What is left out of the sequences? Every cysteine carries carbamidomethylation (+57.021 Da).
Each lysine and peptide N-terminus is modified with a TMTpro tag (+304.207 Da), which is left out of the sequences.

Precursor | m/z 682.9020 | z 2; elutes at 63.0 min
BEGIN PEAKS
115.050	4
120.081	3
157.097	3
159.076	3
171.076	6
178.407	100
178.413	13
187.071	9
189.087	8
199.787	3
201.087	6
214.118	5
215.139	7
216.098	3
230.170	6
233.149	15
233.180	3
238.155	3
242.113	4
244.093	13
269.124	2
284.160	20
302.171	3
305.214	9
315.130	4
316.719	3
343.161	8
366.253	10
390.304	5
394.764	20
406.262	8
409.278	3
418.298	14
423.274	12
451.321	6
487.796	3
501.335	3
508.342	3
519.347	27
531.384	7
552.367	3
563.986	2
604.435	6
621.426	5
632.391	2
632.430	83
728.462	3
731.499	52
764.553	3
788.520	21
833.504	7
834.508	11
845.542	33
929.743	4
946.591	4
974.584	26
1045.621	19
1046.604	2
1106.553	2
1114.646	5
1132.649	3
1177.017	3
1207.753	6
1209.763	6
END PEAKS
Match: TLIVGGEASTL
Confidence in the match: 99%
PTMs: only the fixed ones
Monoisotopic mass: 1363.7883 Da
Error: +0.8 ppm
Neutral mass: 1363.789 Da
Peptide ends: one end was not made by the enzyme
Residues whose order the peaks leave open: T10-L11
Explained peaks: 115.050 internal GG, 157.097 internal VG, 159.076 internal AS, 171.076 internal ST-H2O, 187.071 internal GE, 189.087 internal ST, 201.087 internal EA, 214.118 internal VGG, 215.139 y2-H2O, 233.149 y2, 244.093 internal GGE, 302.171 y3-H2O, 305.214 whole tag, 315.130 internal GGEA, 343.161 internal VGGE, 406.262 b1, 501.335 b2-H2O, 519.347 b2, 604.435 a3, 632.430 b3, 731.499 b4, 788.520 b5, 845.542 b6, 946.591 a7, 974.584 b7, 1045.621 b8, 1114.646 b9-H2O, 1132.649 b9

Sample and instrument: Organism of origin: Homo sapiens. Experimental condition: strain: HCT116; material: cell lysate; extract: soluble fraction after 48-58 °C heat gradient; multiplexed treatments: water control, O-acetyl-ADP-ribose, ADP-ribose, nicotinamide, NAD, AMP (1 mM each). Digestion was done with trypsin. Spectra were acquired by HCD fragmentation; the instrument was Orbitrap Fusion Lumos.